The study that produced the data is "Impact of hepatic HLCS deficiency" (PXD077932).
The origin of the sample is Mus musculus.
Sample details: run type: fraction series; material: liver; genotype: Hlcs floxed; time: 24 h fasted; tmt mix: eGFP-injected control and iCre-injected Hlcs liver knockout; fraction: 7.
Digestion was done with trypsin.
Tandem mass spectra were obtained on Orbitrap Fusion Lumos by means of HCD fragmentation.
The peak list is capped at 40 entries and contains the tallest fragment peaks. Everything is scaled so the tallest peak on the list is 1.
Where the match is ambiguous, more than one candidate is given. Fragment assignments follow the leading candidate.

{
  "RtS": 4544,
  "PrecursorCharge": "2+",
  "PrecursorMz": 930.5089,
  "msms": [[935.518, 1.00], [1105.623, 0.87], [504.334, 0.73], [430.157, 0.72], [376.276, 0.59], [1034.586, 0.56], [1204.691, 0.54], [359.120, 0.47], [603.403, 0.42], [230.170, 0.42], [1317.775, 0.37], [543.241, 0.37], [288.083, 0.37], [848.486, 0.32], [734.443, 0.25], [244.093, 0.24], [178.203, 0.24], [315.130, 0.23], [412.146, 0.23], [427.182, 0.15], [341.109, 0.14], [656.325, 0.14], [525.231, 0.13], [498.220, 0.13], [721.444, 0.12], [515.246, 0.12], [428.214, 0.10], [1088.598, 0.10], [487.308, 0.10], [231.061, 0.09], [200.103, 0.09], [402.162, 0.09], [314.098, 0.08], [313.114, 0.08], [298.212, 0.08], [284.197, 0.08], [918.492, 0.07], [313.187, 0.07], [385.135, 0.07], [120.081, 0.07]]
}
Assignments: y1 +K(tmt) (376.276), y2 +Q (504.334), y3 +V (603.403), y4 +M (734.443), y5 +N (848.486), y6 +S (935.518), y7 +V (1034.586), y8 +A (1105.623), y9 +V (1204.691), y10 +L (1317.775), b2 +DD (231.061), b3 +G (288.083), b4 +A (359.120), b5 +A (430.157), b6 +I (543.241), b7 +L (656.325), y2-NH3 (487.308), y6-NH3 (918.492), y8-NH3 (1088.598), b4-H2O (341.109), b5-H2O (412.146), b6-H2O (525.231), a5 (402.162), a6 (515.246), GAA internal (200.103), DGA internal (244.093), LVA internal (284.197), AIL internal (298.212), GAAI internal (313.187), DGAA internal (315.130), tag ion (230.170)
Putative IDs:
* DDGAAILVAVSNMVQK(tmt) (confident, 99%)
Mods: a TMT 6/10/11-plex tag on K16
Chemical formula: C77[13C]4H139N20[15N]O26S
Calculated mass: 1859.0025 Da
Explained intensity: 91%
Backbone bonds with an ion: 14 of 15
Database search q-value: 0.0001
Protein match: NADH-ubiquinone oxidoreductase 75 kDa subunit, mitochondrial (Ndufs1, Q91VD9)
Residues: 484-499